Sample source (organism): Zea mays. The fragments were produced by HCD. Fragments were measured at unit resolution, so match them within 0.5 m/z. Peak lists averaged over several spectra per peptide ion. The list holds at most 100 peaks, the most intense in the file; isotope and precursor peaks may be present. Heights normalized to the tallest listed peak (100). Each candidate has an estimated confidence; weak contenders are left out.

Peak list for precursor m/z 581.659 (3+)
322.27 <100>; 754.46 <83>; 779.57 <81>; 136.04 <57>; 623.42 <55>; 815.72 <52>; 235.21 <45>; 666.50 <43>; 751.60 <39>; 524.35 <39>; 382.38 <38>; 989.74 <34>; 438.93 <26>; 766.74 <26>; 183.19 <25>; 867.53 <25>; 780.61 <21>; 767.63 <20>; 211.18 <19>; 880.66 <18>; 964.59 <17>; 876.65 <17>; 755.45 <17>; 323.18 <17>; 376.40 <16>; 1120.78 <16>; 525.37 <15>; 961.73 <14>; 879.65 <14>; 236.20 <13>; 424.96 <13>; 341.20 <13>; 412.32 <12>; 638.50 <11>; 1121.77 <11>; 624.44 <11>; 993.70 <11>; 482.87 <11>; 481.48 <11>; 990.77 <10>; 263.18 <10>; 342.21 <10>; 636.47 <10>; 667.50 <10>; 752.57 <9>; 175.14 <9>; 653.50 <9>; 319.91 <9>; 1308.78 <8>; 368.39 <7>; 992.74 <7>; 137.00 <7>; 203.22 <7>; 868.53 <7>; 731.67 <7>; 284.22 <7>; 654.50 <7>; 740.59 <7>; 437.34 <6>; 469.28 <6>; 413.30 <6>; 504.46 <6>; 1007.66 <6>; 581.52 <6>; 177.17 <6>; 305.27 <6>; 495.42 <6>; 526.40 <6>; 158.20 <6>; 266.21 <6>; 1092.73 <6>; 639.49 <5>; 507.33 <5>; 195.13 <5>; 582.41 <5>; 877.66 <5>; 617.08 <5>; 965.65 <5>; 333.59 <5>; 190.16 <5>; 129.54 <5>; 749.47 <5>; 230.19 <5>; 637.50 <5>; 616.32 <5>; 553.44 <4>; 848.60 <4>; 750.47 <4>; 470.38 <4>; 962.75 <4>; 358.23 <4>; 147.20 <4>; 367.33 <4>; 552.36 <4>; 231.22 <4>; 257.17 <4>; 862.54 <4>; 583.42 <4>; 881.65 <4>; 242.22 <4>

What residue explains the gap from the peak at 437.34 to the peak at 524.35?
The spacing comes out at 87.01. That corresponds to serine (S), residue mass 87.03.

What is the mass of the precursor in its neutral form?
Applying (m/z − 1.00728) × 3 yields 1741.955 Da.

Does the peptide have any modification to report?
None to report.

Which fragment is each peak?
y1 175.14, y2 322.27, y3 437.34, y4 524.35, y5 623.42, y6 754.46, y7 867.53, y8 964.59, y8^2+ 482.87, y14^2+ 815.72, b2 211.18, b6 666.50, b7 779.57, b8 876.65, b8^2+ 438.93, b9 989.74, b9^2+ 495.42, b10 1120.78, y1-NH3 158.20, y4-NH3 507.33, a2 183.19, a6 638.50, y4 13C 525.37, y5 13C 624.44, b6 13C 667.50, y6 13C 755.45, b7 13C 780.61, y7 13C 868.53, b8 13C 877.66, y8 13C 965.65, b9 13C 990.77, b10 13C 1121.77

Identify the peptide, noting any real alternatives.
IPLREGLPLMVSDFR
Probability: 0.99

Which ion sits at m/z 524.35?
The peak at m/z 524.35 is the ion y4, which here means the last 4 residues (SDFR), charge 1+.

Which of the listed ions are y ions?
y1, y2, y3, y4, y5, y6, y7, y8 and y14.